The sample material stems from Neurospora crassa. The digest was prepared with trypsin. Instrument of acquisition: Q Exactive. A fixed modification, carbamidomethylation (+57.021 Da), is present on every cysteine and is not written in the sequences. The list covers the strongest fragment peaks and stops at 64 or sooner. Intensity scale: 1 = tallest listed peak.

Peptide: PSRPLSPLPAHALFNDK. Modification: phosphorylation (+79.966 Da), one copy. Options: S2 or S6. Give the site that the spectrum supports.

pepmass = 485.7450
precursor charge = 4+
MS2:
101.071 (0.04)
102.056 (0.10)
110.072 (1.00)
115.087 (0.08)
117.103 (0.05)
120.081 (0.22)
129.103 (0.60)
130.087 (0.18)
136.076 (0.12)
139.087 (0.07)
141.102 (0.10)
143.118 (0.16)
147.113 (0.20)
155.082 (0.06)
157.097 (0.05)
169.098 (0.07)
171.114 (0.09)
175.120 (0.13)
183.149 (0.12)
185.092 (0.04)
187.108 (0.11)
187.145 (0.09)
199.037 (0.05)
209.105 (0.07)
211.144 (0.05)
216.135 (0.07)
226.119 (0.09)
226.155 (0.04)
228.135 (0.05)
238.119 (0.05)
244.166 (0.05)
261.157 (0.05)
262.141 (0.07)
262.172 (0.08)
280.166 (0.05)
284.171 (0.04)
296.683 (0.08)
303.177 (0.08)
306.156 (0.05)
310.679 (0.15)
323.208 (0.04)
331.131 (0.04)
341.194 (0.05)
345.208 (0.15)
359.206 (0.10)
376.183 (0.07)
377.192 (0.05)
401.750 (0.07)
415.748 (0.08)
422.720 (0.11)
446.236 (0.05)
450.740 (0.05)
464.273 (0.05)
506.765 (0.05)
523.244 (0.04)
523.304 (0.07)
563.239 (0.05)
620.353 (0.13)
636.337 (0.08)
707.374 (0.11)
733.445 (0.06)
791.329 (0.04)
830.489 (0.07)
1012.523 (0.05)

When tested against b2 at 185.092 and b3 at 341.194, the placement at S6 holds and the placement at S2 does not. With the modification at S6, the peptide reads PSRPLS[Phospho]PLPAHALFNDK.

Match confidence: 90%
Matched peaks: H immonium at 110.072, F immonium at 120.081, y1-H2O at 129.103, y1-NH3 at 130.087, int. PA-CO at 141.102, y1 at 147.113, a2 at 157.097, int. PA at 169.098, int. PL-CO at 183.149, b2 at 185.092, int. AH at 209.105, int. PL at 211.144, y2 at 262.141, int. PAH at 306.156, b6-H3PO4 2+ at 310.679, b3 at 341.194, b7-H3PO4 2+ at 359.206, y3 at 376.183, int. PAHA at 377.192, b8-H3PO4 2+ at 415.748, y7 2+ at 422.720, b9-H3PO4 2+ at 464.273, y9 2+ at 506.765, b6-H3PO4 at 620.353, y5 at 636.337, y6 at 707.374, b8-H3PO4 at 830.489, y9 at 1012.523